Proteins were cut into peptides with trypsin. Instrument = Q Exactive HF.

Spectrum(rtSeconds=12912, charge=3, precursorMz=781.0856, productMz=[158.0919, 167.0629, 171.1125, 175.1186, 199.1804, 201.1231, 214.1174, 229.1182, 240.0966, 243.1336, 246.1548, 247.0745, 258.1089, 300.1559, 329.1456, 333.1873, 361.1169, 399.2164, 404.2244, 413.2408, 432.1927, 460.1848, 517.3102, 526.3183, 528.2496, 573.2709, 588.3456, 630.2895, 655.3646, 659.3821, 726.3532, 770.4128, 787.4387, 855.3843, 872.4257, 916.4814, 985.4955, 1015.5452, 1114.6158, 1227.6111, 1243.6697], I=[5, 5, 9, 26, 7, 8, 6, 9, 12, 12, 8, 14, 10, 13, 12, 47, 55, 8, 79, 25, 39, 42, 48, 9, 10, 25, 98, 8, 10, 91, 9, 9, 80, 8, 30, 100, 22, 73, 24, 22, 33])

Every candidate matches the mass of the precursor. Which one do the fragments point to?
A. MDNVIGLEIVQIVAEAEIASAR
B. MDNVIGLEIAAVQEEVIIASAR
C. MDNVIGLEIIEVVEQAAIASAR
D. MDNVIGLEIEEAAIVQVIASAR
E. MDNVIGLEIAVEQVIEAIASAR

C, MDNVIGLEIIEVVEQAAIASAR.

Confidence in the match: 99%
Ion assignments:
158.0919,y1-NH3
171.1125,int. IG
175.1186,y1
201.1231,int. EV-CO
214.1174,int. NV
229.1182,int. EV
240.0966,int. EQ-H2O
243.1336,int. LE
246.1548,y2
247.0745,b2
258.1089,int. EQ
300.1559,int. GLE
329.1456,int. DNV
333.1873,y3
361.1169,b3
404.2244,y4
413.2408,int. IGLE
432.1927,a4
460.1848,b4
517.3102,y5
573.2709,b5
588.3456,y6
630.2895,b6
659.3821,y7
726.3532,b7-NH3
770.4128,y8-NH3
787.4387,y8
855.3843,b8-NH3
872.4257,b8
916.4814,y9
985.4955,b9
1015.5452,y10
1114.6158,y11
1243.6697,y12